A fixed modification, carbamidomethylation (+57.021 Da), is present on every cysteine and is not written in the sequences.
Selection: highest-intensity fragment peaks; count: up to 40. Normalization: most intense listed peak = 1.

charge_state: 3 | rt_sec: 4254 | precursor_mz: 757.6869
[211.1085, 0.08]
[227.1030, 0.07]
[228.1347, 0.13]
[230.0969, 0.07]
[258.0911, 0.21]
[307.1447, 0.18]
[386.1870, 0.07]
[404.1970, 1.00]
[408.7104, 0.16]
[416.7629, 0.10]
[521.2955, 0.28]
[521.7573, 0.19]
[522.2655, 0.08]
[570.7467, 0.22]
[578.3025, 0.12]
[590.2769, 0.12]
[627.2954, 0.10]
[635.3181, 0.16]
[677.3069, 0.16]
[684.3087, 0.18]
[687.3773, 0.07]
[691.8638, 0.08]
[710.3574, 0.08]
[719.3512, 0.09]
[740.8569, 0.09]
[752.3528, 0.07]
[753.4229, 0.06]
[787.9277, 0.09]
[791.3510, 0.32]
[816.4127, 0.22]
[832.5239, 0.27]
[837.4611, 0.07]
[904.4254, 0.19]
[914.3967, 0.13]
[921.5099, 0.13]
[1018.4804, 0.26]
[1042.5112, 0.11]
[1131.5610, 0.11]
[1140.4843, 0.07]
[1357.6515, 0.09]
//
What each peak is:
mz,ion
404.1970,y3
791.3510,y6
521.2955,b4
1018.4804,y8
816.4127,b7-H3PO4
570.7467,b9++
258.0911,PC internal
521.7573,b9-H3PO4++
904.4254,y7
307.1447,y2
684.3087,b11++
677.3069,y5
635.3181,b11-H3PO4++
408.7104,b7-H3PO4++
228.1347,b2
914.3967,b7
578.3025,b10-H3PO4++
590.2769,y4
1131.5610,y9
1042.5112,b9-H3PO4
627.2954,b10++
740.8569,b12++
1357.6515,y11
691.8638,b12-H3PO4++
211.1085,b2-NH3
386.1870,y3-H2O
227.1030,EP internal
1140.4843,b9
687.3773,b6-H3PO4
230.0969,PC-CO internal
Best match: LNHRPS(ph)EPELNLNSWPCK (confident, 99%)
Modifications: phosphorylation on S6
Formula: C95H148N29O32PS
Explained intensity: 83%
Backbone bonds with an ion: 11 of 17
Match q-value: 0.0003
Source protein: Phosphatase and actin regulator 4 (PHACTR4, Q8IZ21)
Location: 552-569
Taxon: Homo sapiens
Measured neutral mass: 2270.039 Da
Residues the ladder does not order: L1-N2, H3-R4, P5-E7, P8-E9, C17-K18

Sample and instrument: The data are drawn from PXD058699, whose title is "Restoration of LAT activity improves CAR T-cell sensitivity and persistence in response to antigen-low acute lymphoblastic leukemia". Biological source: Homo sapiens. The sample: strain: Jurkat (CD22BBz CAR clone) co-incubated with NALM6; material: cells; time: 15 min co-incubation; extract: phosphopeptides (TiO2 and Fe-NTA enrichment); fraction: high pH fraction 11. enzyme=trypsin. Acquisition: HCD on Q Exactive HF-X.